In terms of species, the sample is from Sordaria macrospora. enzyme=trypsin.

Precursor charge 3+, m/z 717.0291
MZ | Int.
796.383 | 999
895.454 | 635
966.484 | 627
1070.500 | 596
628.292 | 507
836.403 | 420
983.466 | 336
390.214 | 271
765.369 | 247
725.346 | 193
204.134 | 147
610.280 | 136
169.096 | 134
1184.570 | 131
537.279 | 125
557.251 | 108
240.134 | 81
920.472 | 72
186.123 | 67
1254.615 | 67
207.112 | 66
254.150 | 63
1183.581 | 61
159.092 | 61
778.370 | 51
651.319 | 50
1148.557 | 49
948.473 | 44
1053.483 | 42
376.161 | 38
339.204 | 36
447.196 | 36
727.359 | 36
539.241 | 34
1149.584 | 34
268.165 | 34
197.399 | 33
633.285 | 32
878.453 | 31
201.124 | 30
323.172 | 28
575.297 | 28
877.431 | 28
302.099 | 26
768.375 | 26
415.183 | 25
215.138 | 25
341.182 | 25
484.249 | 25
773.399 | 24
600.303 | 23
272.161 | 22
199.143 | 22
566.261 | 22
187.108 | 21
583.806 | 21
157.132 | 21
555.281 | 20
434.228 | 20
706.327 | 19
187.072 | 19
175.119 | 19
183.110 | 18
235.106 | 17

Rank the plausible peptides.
{"PAATSEAPAVALSFANNFWGK": "99%"}

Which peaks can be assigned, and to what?
204.13 → y2
390.21 → y3
537.28 → y4
651.32 → y5
765.37 → y6
836.40 → y7
983.47 → y8
1070.50 → y9
1183.58 → y10
1254.62 → y11
169.10 → b2
240.13 → b3
341.18 → b4
557.25 → b6
628.29 → b7
725.35 → b8
796.38 → b9
895.45 → b10
966.48 → b11
186.12 → y2-H2O
187.11 → y2-NH3
1053.48 → y9-NH3
323.17 → b4-H2O
539.24 → b6-H2O
610.28 → b7-H2O
778.37 → b9-H2O
877.43 → b10-H2O
948.47 → b11-H2O
183.11 → internal LS-H2O
201.12 → internal LS
207.11 → internal SF-CO
235.11 → internal SF
254.15 → internal ALS-H2O
268.17 → internal PAV
272.16 → internal ALS
339.20 → internal APAV
376.16 → internal NNF
447.20 → internal FANN
159.09 → W immonium